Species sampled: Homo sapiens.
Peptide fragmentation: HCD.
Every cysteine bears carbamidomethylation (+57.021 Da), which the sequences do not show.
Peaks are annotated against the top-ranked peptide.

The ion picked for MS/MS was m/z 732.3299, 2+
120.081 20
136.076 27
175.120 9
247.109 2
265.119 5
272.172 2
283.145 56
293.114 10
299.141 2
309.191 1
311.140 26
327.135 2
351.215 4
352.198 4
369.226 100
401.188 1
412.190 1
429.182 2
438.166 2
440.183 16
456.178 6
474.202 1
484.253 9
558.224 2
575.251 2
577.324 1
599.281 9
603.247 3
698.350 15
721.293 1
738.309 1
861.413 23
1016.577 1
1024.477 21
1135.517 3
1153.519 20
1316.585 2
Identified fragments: y1+ (175.120); y2+ (272.172); y3+ (369.226); y4+ (484.253); y5+ (599.281); y6+ (698.350); y7+ (861.413); y8+ (1024.477); y9+ (1153.519); y10+ (1316.585); b2+ (311.140); b3+ (440.183); b4+ (603.247); y3-H2O+ (351.215); y3-NH3+ (352.198); y9-H2O+ (1135.517); a2+ (283.145); a3+ (412.190); a4+ (575.251); internal-YE-CO (265.119); internal-YE (293.114); internal-YY-CO (299.141); internal-YY (327.135); internal-YEY-H2O (438.166); internal-YEY (456.178); imm F (120.081); imm Y (136.076)
Peptide call: FYEYYVDDPPR
Reliability: 99%
Molecular formula: C70H90N14O21 | Precursor error: +3.2 ppm | Intensity explained: 97% | Backbone bonds with an ion: 10 of 10 | From protein: GTP cyclohydrolase 1 feedback regulatory protein (GCHFR, P30047) | Stretches of unproven order: none